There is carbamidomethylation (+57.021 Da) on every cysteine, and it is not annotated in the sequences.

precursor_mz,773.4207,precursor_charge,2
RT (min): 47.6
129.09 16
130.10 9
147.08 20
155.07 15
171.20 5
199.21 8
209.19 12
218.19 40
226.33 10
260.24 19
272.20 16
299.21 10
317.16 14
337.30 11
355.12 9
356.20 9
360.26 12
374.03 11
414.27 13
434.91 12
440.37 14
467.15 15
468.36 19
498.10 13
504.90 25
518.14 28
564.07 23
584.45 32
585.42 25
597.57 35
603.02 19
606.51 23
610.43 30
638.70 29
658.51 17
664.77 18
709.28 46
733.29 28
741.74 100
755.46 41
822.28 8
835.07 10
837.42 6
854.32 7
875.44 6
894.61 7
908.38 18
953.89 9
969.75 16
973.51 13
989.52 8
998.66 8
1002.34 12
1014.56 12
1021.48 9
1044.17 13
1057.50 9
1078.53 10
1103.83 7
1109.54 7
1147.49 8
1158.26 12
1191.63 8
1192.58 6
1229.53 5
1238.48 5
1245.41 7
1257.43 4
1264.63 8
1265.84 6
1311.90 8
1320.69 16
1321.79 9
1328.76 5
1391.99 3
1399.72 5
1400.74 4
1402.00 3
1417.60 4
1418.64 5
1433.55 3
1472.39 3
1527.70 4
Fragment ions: y(1) +K = 147.08; y(2) +A = 218.19; y(3) +V = 317.16; y(9) = 837.42; y(10) +A = 908.38; y(11) +I = 1021.48; y(12) +G = 1078.53; y(13) +I = 1191.63; y(14) +E = 1320.69; b(1) +(+26)-K = 155.07; b(2) +A = 226.33; b(3) +E = 355.12; b(4) +I = 468.36; b(7) +GIA = 709.28; b(11) = 1057.50; b(13) +TA = 1229.53; b(14) +V = 1328.76; b(15) +A = 1399.72; y(1)-H2O = 129.09; y(3)-H2O = 299.21; b(2)-NH3 = 209.19; a(4) = 440.37; a(6) = 610.43; y(13) isotope = 1192.58; y(14) isotope = 1321.79; b(15) isotope = 1400.74
Putative peptide: (+26)-KAEIGIAM(ox)GSGTAVAK
Confidence in the match: 65%
Neutral mass: 1544.827 Da

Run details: organism=Danio rerio. Sample details: material: extracellular vesicles. Digestion of the proteins employed trypsin. The fragmentation method was HCD, and the measurements were made on LTQ Orbitrap. MS2 resolution: low (0.5 m/z tolerance).